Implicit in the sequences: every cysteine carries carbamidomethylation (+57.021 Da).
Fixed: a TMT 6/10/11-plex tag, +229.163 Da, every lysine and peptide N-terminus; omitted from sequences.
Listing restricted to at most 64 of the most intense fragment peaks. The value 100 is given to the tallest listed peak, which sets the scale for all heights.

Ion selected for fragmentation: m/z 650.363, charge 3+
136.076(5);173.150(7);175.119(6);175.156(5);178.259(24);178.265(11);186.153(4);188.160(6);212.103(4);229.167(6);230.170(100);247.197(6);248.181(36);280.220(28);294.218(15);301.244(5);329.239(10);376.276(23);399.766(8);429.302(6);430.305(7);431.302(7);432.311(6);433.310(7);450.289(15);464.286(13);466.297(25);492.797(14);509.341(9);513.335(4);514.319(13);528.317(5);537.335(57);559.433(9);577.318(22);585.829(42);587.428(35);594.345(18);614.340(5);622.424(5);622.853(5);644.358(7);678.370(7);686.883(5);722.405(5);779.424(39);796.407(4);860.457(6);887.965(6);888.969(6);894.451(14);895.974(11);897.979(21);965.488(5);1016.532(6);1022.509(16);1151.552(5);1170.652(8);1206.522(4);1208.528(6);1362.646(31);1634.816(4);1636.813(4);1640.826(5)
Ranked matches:
1. KPNEGADGQW[+31.9898]K, probability 0.90
PTMs: dioxidation on W10 | Calculated monoisotopic mass: 1948.0623 Da | Backbone bonds with an ion: 9 of 10 | Measured neutral mass: 1948.067 Da | Residues the ladder does not order: P2-N3
Labelled peaks: 230.17 = intact tag, 294.22 = b1++, 376.28 = y1, 399.77 = b3++, 464.29 = b4++, 492.80 = b5++, 528.32 = b6++, 559.43 = a1, 577.32 = y2-NH3, 585.83 = b7++, 587.43 = b1, 594.35 = y2, 614.34 = b8++, 644.36 = prec-H2O+++, 678.37 = b9++, 722.41 = y3, 779.42 = y4, 894.45 = y5, 965.49 = y6, 1022.51 = y7, 1151.55 = y8, 1170.65 = b7, 1362.65 = y10

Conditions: The specimen is from Cricetulus griseus. Conditions of this sample: tmt channels: CHO-K1-IgG cells, CHL-YN-IgG cells, lung tissue (triplicates); fraction: 12. Proteins were subjected to digestion with trypsin. The spectra come from Orbitrap Fusion Lumos, and fragmentation was by HCD.